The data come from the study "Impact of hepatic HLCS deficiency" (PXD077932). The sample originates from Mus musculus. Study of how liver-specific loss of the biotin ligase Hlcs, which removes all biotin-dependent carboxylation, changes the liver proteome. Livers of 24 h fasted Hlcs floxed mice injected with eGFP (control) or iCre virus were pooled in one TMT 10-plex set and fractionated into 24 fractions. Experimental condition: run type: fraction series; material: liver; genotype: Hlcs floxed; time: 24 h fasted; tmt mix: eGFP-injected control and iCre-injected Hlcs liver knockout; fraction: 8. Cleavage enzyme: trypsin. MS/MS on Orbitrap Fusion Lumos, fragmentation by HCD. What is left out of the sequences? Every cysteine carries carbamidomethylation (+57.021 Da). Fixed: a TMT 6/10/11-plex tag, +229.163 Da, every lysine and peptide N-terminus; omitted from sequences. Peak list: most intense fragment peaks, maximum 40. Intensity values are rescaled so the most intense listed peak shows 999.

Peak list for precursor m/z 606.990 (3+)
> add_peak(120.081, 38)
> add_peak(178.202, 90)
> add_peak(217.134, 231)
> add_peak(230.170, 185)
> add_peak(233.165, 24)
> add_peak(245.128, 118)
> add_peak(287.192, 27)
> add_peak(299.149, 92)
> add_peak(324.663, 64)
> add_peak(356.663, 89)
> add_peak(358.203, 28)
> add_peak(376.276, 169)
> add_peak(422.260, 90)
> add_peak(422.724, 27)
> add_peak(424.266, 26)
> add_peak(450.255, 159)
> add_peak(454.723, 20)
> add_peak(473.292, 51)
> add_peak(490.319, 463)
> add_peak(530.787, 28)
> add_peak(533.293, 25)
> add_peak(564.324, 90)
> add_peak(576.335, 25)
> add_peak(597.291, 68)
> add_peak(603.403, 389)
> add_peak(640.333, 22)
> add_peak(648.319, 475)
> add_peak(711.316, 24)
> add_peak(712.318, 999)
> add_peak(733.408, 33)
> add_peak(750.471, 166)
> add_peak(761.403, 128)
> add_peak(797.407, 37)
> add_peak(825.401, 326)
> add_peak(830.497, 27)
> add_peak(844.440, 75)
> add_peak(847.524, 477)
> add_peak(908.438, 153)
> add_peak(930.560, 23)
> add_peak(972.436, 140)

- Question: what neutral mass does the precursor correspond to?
  1817.948 Da [(m/z − 1.00728) × 3].

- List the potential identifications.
  1. GYM[Oxidation]DLM[Oxidation]PFINK	0.99

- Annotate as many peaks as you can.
  376.276 y1, 490.319 y2, 603.403 y3, 750.471 y4, 847.524 y5, 424.266 y5^2, 287.192 b1, 450.255 b2, 597.291 b3, 712.318 b4, 825.401 b5, 972.436 b6, 473.292 y2-17, 830.497 y5-17, 930.560 y6-64, 533.293 b3-64, 648.319 b4-64, 761.403 b5-64, 908.438 b6-64, 422.260 a2, 797.407 a5, 217.134 internal-PF-28, 245.128 internal-PF, 120.081 imm(F), 230.170 tag ion

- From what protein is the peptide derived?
  Thioredoxin-like protein 1 (Txnl1, Q8CDN6), residues 122 to 132.

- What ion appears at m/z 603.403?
  The ion y3 gives the peak at m/z 603.403; it corresponds to the last 3 residues (INK), charge 1+.

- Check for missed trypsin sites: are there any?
  There are none.